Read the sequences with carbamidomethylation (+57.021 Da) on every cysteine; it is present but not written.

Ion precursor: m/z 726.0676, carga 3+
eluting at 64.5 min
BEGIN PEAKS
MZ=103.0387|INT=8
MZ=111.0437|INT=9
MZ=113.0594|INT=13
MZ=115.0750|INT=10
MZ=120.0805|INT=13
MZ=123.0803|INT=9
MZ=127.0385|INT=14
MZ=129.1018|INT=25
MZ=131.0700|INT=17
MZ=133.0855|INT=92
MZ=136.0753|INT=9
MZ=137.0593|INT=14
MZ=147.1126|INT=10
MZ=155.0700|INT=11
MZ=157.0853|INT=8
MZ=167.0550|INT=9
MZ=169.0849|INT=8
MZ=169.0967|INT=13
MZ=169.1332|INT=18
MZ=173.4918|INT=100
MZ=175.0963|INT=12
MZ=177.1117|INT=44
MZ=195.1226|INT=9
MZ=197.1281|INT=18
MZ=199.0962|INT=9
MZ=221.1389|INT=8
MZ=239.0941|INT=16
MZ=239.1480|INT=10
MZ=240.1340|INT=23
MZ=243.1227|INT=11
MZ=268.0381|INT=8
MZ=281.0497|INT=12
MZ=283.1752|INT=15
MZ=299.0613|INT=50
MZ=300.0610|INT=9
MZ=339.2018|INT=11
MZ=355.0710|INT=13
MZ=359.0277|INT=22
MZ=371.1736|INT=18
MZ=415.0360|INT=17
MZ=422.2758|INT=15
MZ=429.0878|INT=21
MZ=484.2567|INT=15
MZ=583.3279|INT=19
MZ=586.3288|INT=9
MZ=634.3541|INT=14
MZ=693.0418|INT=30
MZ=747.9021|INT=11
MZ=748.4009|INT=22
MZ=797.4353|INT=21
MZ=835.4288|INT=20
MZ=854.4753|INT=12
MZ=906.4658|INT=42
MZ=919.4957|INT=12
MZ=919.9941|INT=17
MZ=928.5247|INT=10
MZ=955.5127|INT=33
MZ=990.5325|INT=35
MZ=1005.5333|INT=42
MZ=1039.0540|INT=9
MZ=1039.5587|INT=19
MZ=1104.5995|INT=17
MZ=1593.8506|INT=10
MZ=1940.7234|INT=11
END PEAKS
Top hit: VPAAMIVFDKVVASNPDFKK
Confidence: 0.99
Intensity explained: 43%
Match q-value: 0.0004
Measured neutral mass: 2175.181 Da
Residues whose order the peaks leave open: M5-I6, F8-K10, P16-D17, F18-K19
Peak identities: 906.4658 is y8, 1005.5333 is y9, 990.5325 is y18++, 693.0418 is y19+++, 129.1018 is y1-H2O, 240.1340 is internal-PAA, 748.4009 is y6, 797.4353 is y14++, 835.4288 is y7, 1039.5587 is y19++ M+1, 583.3279 is b6, 371.1736 is internal-PAAM, 169.1332 is a2, 197.1281 is b2, 919.9941 is y16++ M+1, 1104.5995 is y10, 484.2567 is internal-PAAMI, 422.2758 is y3, 634.3541 is y5, 120.0805 is F immonium, 919.4957 is y16++, 747.9021 is y13++, 339.2018 is b4, 1593.8506 is y14, 147.1126 is y1, 586.3288 is b11++, 1039.0540 is y19++

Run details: The enzyme used for digestion was trypsin. MS instrument: Orbitrap Fusion | fragmentation: HCD.